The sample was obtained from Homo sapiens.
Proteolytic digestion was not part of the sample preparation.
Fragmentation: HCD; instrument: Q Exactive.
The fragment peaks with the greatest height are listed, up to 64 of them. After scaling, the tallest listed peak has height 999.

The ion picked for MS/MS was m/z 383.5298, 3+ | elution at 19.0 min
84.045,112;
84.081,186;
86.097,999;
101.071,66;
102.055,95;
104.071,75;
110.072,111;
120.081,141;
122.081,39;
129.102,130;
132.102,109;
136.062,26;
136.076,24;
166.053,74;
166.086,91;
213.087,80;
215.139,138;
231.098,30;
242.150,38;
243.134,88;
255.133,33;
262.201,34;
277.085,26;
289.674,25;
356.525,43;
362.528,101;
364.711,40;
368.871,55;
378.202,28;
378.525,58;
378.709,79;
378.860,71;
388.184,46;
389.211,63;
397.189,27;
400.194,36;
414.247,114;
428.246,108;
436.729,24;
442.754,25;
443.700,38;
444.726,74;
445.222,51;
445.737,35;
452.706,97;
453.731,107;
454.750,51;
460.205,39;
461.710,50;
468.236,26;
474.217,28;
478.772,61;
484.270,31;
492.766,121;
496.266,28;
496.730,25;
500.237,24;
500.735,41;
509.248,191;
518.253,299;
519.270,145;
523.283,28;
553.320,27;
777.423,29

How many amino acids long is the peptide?
Residue count: 9.

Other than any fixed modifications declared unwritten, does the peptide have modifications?
No, none.

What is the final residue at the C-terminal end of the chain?
Leucine or isoleucine, i.e. L/I.

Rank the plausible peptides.
1. LEESHRHQL (confidence 90%)

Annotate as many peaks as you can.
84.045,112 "imm. E-H2O";
84.081,186 "unassigned";
86.097,999 "imm. L/I";
101.071,66 "imm. Q";
102.055,95 "imm. E";
104.071,75 "unassigned";
110.072,111 "imm. H";
120.081,141 "unassigned";
122.081,39 "unassigned";
129.102,130 "unassigned";
132.102,109 "y1";
136.062,26 "unassigned";
136.076,24 "unassigned";
166.053,74 "unassigned";
166.086,91 "unassigned";
213.087,80 "unassigned";
215.139,138 "a2";
231.098,30 "unassigned";
242.150,38 "y2-H2O";
243.134,88 "b2";
255.133,33 "unassigned";
262.201,34 "unassigned";
277.085,26 "unassigned";
289.674,25 "unassigned";
356.525,43 "unassigned";
362.528,101 "unassigned";
364.711,40 "unassigned";
368.871,55 "unassigned";
378.202,28 "unassigned";
378.525,58 "unassigned";
378.709,79 "unassigned";
378.860,71 "unassigned";
388.184,46 "unassigned";
389.211,63 "y6^2";
397.189,27 "unassigned";
400.194,36 "unassigned";
414.247,114 "unassigned";
428.246,108 "unassigned";
436.729,24 "unassigned";
442.754,25 "unassigned";
443.700,38 "unassigned";
444.726,74 "y7-H2O^2";
445.222,51 "b7^2";
445.737,35 "unassigned";
452.706,97 "unassigned";
453.731,107 "y7^2";
454.750,51 "unassigned";
460.205,39 "unassigned";
461.710,50 "unassigned";
468.236,26 "unassigned";
474.217,28 "unassigned";
478.772,61 "unassigned";
484.270,31 "unassigned";
492.766,121 "unassigned";
496.266,28 "unassigned";
496.730,25 "unassigned";
500.237,24 "b8-H2O^2";
500.735,41 "b8-NH3^2";
509.248,191 "b8^2";
518.253,299 "y8^2";
519.270,145 "unassigned";
523.283,28 "unassigned";
553.320,27 "y4";
777.423,29 "unassigned"